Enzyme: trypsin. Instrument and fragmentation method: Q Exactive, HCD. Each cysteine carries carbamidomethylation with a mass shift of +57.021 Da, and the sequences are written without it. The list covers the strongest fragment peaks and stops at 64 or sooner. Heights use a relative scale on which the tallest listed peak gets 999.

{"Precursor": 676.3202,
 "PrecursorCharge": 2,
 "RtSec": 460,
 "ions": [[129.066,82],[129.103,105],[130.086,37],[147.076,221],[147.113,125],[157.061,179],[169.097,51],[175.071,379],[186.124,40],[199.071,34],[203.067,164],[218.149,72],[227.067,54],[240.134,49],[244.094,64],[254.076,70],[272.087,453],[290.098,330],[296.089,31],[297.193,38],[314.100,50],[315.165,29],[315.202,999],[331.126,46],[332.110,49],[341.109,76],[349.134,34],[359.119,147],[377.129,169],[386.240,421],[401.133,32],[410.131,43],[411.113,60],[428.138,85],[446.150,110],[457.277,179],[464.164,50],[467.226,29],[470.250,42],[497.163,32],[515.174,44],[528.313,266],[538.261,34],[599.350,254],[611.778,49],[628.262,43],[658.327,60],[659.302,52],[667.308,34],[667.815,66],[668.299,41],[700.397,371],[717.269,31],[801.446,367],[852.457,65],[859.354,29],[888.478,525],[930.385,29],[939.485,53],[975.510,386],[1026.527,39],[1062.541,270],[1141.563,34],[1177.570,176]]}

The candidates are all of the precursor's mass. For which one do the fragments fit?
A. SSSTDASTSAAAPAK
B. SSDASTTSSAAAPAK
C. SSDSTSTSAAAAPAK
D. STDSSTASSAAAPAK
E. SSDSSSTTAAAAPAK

E - SSDSSSTTAAAAPAK. The matched b and y ions number 8 for A, 10 for B, 13 for C, 6 for D and 17 for E.

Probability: 99%
Fragment assignments:
129.103,y1-H2O
130.086,y1-NH3
147.076,a2
147.113,y1
157.061,b2-H2O
169.097,int(AP)
175.071,b2
203.067,int(SD)
218.149,y2
240.134,int(AAP)
272.087,b3-H2O
290.098,b3
297.193,y3-H2O
315.165,int(TAAA)
315.202,y3
349.134,a4
359.119,b4-H2O
377.129,b4
386.240,y4
446.150,b5-H2O
457.277,y5
464.164,b5
528.313,y6
599.350,y7
667.308,p-H2O²⁺
700.397,y8
801.446,y9
888.478,y10
975.510,y11
1062.541,y12
1177.570,y13